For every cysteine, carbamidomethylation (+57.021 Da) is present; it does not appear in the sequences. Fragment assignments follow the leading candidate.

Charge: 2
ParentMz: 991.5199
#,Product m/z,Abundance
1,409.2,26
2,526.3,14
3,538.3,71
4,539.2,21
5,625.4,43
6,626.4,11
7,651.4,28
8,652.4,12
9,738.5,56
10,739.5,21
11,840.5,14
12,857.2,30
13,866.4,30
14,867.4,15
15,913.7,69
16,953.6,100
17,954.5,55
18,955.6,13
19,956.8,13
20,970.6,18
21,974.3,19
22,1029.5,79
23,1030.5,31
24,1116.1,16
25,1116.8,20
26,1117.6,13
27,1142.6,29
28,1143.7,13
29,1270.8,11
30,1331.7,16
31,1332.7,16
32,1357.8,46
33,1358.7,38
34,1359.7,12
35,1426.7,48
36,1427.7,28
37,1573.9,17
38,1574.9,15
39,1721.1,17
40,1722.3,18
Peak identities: y3 at 409.2, b4 at 526.3, y4 at 538.3, y4 iso1 at 539.2, b5 at 625.4, b5 iso1 at 626.4, y5 at 651.4, y5 iso1 at 652.4, y6 at 738.5, y6 iso1 at 739.5, b7 at 840.5, y14++ at 857.2, y7 at 866.4, y7 iso1 at 867.4, y15++ at 913.7, b8 at 953.6, b8 iso1 at 954.5, y8 at 1029.5, y8 iso1 at 1030.5, b9 at 1116.8, b9 iso1 at 1117.6, y9 at 1142.6, y9 iso1 at 1143.7, y10 at 1270.8, b11 at 1331.7, b11 iso1 at 1332.7, y11 at 1357.8, y11 iso1 at 1358.7, b13 at 1573.9, b13 iso1 at 1574.9, b14 at 1721.1
Leading candidate: (carb)-LLQQVSQIYQSIEFSR
Match confidence: good
Calculated monoisotopic mass: 1981.0269 Da | Precursor mass error: -0.8 ppm | Matched intensity: 84% | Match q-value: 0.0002 | Protein's organism: Homo sapiens | Measured neutral mass: 1981.025 Da | Order taken from the database: S15-R16

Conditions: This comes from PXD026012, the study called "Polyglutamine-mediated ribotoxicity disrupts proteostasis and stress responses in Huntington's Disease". Species in the dataset: Homo sapiens and Mus musculus. Sample conditions: method: CID, ion trap MS/MS peak list (MaxQuant). Proteolysis was carried out with trypsin. Low-resolution MS/MS; allow 0.5 m/z on fragment masses.